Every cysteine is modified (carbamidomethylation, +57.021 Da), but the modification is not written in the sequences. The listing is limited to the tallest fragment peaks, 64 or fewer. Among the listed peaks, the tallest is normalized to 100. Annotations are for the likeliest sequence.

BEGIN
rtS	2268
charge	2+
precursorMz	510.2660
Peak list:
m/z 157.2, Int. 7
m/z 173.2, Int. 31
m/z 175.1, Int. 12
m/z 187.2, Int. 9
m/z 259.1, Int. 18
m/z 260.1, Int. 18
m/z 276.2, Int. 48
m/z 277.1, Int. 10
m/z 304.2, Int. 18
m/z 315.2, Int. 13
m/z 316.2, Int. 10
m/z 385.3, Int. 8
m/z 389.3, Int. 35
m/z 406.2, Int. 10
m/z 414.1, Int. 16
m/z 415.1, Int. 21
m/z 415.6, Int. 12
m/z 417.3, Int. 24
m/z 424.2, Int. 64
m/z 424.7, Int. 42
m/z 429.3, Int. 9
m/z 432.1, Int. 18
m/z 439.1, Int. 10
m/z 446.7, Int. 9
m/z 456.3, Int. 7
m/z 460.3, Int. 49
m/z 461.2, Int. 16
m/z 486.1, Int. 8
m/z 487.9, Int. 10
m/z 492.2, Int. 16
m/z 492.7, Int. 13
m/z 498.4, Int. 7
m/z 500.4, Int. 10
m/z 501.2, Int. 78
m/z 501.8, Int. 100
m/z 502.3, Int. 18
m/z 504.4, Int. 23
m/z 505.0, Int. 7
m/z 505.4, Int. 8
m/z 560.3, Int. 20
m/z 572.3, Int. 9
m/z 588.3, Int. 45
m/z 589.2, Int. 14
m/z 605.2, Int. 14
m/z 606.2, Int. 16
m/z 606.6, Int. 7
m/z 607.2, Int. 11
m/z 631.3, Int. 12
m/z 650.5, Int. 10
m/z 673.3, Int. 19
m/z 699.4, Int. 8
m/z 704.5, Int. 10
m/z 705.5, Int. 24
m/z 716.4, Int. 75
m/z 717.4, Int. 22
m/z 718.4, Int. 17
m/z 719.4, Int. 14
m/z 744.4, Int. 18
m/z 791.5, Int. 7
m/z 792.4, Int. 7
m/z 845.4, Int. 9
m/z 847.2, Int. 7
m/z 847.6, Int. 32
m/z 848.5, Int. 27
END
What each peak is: 501.8 precursor-H2O(2+), 716.4 y6, 424.2 y7(2+), 460.3 y4, 276.2 y2 or a3, 588.3 y5, 389.3 y3, 847.6 y7, 173.2 b2, 717.4 y6 isotope, 415.1 b4-NH3, 560.3 b5, 744.4 b7, 432.1 b4, 304.2 b3, 414.1 b4-H2O, 461.2 y4 isotope, 589.2 y5 isotope, 175.1 y1, 631.3 b6, 845.4 b8, 699.4 y6-NH3, 157.2 y1-H2O
First choice: TAMQQALTR
ID confidence: confident
Mods: none
Molecular formula: C41H74N14O14S
Theoretical neutral mass: 1018.5230 Da
Error: -5.4 ppm
Matched intensity: 53%
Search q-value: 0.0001
Protein match: SRP54-type proteins GTP-binding domain-containing protein (AB1Y20_015725, A0AB34K194)
Taxon: Prymnesium parvum

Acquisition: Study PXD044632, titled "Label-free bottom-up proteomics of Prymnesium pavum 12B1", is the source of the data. Derived from Prymnesium parvum. Experimental condition: strain: 12B1; material: lyophilized cell pellet; extract: tryptic peptides (urea/SDS lysate). Proteolytic enzyme: trypsin. Fragmentation: CID; instrument: Orbitrap Fusion. Fragment tolerance: 0.5 m/z.